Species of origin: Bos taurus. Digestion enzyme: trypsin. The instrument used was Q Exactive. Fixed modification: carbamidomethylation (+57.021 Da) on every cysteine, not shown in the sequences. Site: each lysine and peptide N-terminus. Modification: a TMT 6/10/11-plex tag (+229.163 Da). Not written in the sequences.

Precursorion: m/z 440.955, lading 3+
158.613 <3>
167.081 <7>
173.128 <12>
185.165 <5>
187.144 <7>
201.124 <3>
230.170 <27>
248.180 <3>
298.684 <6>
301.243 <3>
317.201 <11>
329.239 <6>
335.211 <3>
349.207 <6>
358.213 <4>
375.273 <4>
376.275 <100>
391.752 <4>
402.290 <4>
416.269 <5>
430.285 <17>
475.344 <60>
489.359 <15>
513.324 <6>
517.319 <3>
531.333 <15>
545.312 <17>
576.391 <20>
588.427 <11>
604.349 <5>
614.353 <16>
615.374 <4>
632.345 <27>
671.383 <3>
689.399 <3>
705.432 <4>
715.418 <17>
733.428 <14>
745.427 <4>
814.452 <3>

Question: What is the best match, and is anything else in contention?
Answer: SLTTTLVK - 0.99

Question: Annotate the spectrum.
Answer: [(230.170, "whole tag"), (317.201, "b1"), (376.275, "y1"), (402.290, "a2"), (430.285, "b2"), (475.344, "y2"), (513.324, "b3-H2O"), (531.333, "b3"), (588.427, "y3"), (705.432, "a5"), (715.418, "b5-H2O"), (733.428, "b5")]

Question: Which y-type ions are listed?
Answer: y1, y2 and y3.

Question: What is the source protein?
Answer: IGK protein (IGK, Q05B55), residues 226 to 233 (other genes whose proteins hold it: 1).

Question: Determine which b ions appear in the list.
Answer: b1, b2, b3 and b5.

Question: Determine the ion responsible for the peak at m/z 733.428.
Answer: m/z 733.428, ion b5, the first 5 residues (SLTTT), charge 1+.